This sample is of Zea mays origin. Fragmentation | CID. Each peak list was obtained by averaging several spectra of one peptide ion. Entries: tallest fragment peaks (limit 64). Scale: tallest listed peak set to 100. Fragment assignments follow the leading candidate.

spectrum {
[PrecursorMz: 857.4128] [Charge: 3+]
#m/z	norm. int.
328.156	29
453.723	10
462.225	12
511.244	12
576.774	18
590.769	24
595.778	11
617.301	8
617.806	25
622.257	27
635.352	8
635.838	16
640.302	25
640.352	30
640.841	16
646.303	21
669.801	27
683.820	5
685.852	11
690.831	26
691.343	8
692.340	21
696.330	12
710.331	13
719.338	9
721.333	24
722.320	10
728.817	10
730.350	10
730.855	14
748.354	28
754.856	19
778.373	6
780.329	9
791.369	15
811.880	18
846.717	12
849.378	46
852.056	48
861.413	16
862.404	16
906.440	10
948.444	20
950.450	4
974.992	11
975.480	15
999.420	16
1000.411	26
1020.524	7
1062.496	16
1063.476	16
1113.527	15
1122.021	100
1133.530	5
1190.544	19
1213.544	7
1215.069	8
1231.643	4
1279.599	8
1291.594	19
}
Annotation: y3+ = 462.225; y4+ = 622.257; y5+ = 721.333; y6+ = 849.378; y7+ = 948.444; y8+ = 1062.496; y9+ = 1133.530; y10+ = 1190.544; y10++ = 595.778; y11+ = 1291.594; y11++ = 646.303; y19++ = 1122.021; b4+ = 328.156; b11++ = 590.769; b12+ = 1279.599; b12++ = 640.302; b13++ = 690.831; b14++ = 719.338; b15++ = 754.856; b16++ = 811.880; b17++ = 861.413; b19++ = 974.992; y19-NH3++ = 1113.527; b14-H2O++ = 710.331; b13++ 13C = 691.343; b19++ 13C = 975.480
Best hit: AAGQPC(+57.02)DRPNIVTGANVQVC(+57.02)WEK
P(correct): 0.99
Theoretical neutral mass: 2569.2166 Da
Intensity explained: 53%
Bond coverage: 11 of 22
Order not fixed by the main ion series: A1-Q4, P5-I11, W21-K23